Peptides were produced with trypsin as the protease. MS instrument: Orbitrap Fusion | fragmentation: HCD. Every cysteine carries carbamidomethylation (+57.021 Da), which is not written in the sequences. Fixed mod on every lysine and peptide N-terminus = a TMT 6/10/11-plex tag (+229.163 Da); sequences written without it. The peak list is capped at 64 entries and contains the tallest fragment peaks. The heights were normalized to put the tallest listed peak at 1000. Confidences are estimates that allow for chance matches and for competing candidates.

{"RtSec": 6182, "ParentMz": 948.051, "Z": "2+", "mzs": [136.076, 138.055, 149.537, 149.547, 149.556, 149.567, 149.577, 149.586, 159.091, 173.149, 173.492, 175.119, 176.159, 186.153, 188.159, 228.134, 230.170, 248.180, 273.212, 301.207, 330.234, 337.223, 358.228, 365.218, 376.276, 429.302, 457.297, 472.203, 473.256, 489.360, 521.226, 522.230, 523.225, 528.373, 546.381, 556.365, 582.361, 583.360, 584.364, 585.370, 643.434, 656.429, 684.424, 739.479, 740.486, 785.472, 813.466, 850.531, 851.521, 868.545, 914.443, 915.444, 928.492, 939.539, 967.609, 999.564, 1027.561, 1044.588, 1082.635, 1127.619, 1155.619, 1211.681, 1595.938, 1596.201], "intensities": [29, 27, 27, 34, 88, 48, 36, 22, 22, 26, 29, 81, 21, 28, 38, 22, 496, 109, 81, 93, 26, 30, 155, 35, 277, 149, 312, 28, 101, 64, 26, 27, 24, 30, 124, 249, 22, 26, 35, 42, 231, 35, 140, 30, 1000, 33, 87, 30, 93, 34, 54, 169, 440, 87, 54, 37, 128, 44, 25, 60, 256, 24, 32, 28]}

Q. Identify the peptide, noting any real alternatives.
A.
- AGVVQEDVQPPGLK (very high, 99%)

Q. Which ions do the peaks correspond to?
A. [(740.486, "y5+"), (230.170, "whole tag"), (928.492, "b7+"), (457.297, "b3+"), (376.276, "y1+"), (1155.619, "b9+"), (556.365, "b4+"), (643.434, "y4+"), (358.228, "b2+"), (429.302, "a3+"), (684.424, "b5+"), (1027.561, "b8+"), (546.381, "y3+"), (301.207, "b1+"), (851.521, "y6-NH3+"), (813.466, "b6+"), (939.539, "prec-NH3++"), (273.212, "a1+"), (489.360, "y2+"), (1127.619, "a9+"), (967.609, "y7+"), (999.564, "a8+"), (365.218, "internal-PPGL"), (656.429, "a5+"), (868.545, "y6+"), (785.472, "a6+"), (528.373, "y3-H2O+"), (472.203, "internal-VQED"), (330.234, "a2+"), (1082.635, "y8+"), (1211.681, "y9+"), (228.134, "internal-VQ")]